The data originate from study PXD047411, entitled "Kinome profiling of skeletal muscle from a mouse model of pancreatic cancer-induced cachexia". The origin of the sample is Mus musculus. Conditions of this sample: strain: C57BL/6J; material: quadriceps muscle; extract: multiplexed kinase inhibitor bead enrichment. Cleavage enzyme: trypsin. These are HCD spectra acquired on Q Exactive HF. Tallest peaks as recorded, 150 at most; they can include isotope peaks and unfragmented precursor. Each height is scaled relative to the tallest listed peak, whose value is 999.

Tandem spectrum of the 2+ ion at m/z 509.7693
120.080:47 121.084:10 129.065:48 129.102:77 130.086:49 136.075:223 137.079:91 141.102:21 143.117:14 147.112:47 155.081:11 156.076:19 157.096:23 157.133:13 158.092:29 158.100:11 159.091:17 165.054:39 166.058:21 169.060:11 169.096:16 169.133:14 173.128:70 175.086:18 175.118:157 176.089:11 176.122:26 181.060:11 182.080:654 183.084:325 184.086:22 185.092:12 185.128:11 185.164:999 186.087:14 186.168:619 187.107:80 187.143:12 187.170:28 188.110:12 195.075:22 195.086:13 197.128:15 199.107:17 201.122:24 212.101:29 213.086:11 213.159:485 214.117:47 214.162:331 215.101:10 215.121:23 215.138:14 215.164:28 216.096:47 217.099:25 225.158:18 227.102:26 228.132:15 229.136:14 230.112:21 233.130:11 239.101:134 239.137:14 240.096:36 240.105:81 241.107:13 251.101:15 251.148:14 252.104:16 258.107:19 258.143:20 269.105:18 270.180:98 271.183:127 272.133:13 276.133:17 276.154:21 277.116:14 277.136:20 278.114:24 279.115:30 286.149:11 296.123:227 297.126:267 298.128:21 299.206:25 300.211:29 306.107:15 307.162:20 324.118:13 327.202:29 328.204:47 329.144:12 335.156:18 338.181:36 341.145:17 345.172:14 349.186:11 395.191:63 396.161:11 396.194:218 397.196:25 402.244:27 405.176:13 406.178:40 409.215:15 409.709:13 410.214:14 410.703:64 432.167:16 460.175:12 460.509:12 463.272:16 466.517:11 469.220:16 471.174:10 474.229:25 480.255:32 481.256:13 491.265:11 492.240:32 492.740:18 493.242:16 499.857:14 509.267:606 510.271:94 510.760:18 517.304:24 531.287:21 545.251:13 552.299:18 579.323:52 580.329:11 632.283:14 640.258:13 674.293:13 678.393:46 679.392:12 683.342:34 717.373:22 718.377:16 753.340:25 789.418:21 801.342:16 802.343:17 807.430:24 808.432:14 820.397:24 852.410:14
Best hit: NPEVVAAYR [90%]
PTMs: none; Chemical formula: C45H71N13O14; Precursor mass error: -0.3 ppm; Share of listed intensity explained: 9%; Backbone bonds with an ion: 7 of 8; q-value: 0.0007; Stretches of unproven order: N1-P2
Fragment annotation:
136.08 → imm. Y
158.09 → y1-NH3
175.12 → y1
176.12 → y1 isotope
195.08 → b2-NH3
212.10 → b2
324.12 → b3-NH3
338.18 → y2
341.15 → b3
409.22 → y3
480.26 → y4
481.26 → y4 isotope
579.32 → y5
580.33 → y5 isotope
678.39 → y6
679.39 → y6 isotope
789.42 → y7-H2O
807.43 → y7
808.43 → y7 isotope